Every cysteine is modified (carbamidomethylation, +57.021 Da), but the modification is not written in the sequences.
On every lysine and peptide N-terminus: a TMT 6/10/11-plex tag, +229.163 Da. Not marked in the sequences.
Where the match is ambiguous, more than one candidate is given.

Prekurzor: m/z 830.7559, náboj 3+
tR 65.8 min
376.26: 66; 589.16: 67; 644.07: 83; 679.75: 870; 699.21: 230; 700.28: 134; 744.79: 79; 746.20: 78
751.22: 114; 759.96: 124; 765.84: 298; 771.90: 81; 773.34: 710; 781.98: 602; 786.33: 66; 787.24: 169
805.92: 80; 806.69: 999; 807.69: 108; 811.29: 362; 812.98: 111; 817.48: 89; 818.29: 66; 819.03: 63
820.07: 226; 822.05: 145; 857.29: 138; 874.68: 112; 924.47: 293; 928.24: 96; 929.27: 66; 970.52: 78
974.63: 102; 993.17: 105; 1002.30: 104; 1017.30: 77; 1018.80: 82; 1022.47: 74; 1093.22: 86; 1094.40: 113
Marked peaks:
376.26: y1
644.07: y3
857.29: y6
928.24: y7
1022.47: b8
1093.22: b9
746.20: b13^2
781.98: b14^2
817.48: b15^2
874.68: b17^2
974.63: b19^2
699.21: b5 or y12^2
773.34: b14-H2O^2 or b14-NH3^2
1002.30: y9-H3PO4 or y18-H2O^2
929.27: y7 13C
Candidates, best first:
- AAPTEPPEAPEATAAGGVTS[+79.9663]K | 70%
- AAPTEPPEAPEATAAGGVT[+79.9663]SK | 20%
Protein match: Triokinase/FMN cyclase (Tkfc, Q8VC30); Location: 352-372

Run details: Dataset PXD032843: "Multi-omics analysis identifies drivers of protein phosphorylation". The origin of the sample is Mus musculus. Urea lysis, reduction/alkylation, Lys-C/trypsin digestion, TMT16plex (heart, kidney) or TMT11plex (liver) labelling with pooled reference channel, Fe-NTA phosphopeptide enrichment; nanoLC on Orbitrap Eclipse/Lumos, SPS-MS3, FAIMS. The digest was prepared with trypsin. The spectra were recorded with CID fragmentation. Fragments were measured at unit resolution, so match them within 0.5 m/z.